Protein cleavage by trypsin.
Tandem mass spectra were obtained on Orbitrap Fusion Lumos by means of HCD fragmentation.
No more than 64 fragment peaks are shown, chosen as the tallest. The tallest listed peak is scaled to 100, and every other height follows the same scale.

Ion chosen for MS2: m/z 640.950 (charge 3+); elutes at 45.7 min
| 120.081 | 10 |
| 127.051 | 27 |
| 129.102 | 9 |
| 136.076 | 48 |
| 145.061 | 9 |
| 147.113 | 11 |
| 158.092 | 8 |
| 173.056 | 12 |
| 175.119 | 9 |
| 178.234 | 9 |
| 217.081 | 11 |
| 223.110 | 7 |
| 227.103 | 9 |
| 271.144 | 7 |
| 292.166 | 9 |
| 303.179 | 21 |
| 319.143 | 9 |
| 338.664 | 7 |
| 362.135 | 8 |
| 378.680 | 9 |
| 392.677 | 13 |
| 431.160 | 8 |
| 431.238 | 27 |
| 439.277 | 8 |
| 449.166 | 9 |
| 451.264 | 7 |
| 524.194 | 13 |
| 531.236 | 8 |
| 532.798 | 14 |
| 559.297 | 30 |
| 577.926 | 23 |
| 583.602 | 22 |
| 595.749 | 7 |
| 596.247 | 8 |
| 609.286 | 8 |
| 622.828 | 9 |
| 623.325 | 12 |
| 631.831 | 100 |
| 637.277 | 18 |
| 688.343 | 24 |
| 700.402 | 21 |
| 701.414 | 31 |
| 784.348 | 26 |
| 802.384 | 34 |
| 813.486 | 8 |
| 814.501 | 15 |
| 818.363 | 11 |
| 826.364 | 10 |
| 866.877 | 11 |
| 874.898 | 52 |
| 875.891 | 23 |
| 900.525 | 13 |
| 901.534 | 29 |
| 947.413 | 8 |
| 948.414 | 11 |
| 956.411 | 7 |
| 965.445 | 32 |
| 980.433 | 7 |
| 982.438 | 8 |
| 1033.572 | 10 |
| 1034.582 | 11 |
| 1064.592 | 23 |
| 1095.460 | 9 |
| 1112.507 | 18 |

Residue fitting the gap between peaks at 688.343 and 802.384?
Taking the difference yields 114.041, in agreement with asparagine (N), residue mass 114.043.

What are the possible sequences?
#1 GDPEC[Carbamidomethyl]HLFYNEQQGAR (prob. 99%)

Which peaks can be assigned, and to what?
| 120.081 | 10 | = imm F
| 127.051 | 27 | = ?
| 129.102 | 9 | = ?
| 136.076 | 48 | = imm Y
| 145.061 | 9 | = a2
| 147.113 | 11 | = ?
| 158.092 | 8 | = y1-NH3
| 173.056 | 12 | = b2
| 175.119 | 9 | = y1
| 178.234 | 9 | = ?
| 217.081 | 11 | = ?
| 223.110 | 7 | = ?
| 227.103 | 9 | = ?
| 271.144 | 7 | = ?
| 292.166 | 9 | = ?
| 303.179 | 21 | = y3
| 319.143 | 9 | = ?
| 338.664 | 7 | = ?
| 362.135 | 8 | = ?
| 378.680 | 9 | = ?
| 392.677 | 13 | = ?
| 431.160 | 8 | = ?
| 431.238 | 27 | = y4
| 439.277 | 8 | = ?
| 449.166 | 9 | = ?
| 451.264 | 7 | = ?
| 524.194 | 13 | = int PEC[Carbamidomethyl]H
| 531.236 | 8 | = ?
| 532.798 | 14 | = ?
| 559.297 | 30 | = y5
| 577.926 | 23 | = ?
| 583.602 | 22 | = y14³⁺
| 595.749 | 7 | = ?
| 596.247 | 8 | = ?
| 609.286 | 8 | = ?
| 622.828 | 9 | = ?
| 623.325 | 12 | = ?
| 631.831 | 100 | = ?
| 637.277 | 18 | = int PEC[Carbamidomethyl]HL
| 688.343 | 24 | = y6
| 700.402 | 21 | = ?
| 701.414 | 31 | = ?
| 784.348 | 26 | = int PEC[Carbamidomethyl]HLF
| 802.384 | 34 | = y7
| 813.486 | 8 | = ?
| 814.501 | 15 | = ?
| 818.363 | 11 | = ?
| 826.364 | 10 | = y13²⁺
| 866.877 | 11 | = ?
| 874.898 | 52 | = y14²⁺
| 875.891 | 23 | = ?
| 900.525 | 13 | = ?
| 901.534 | 29 | = ?
| 947.413 | 8 | = ?
| 948.414 | 11 | = y8-NH3
| 956.411 | 7 | = b8
| 965.445 | 32 | = y8
| 980.433 | 7 | = ?
| 982.438 | 8 | = ?
| 1033.572 | 10 | = ?
| 1034.582 | 11 | = ?
| 1064.592 | 23 | = ?
| 1095.460 | 9 | = ?
| 1112.507 | 18 | = y9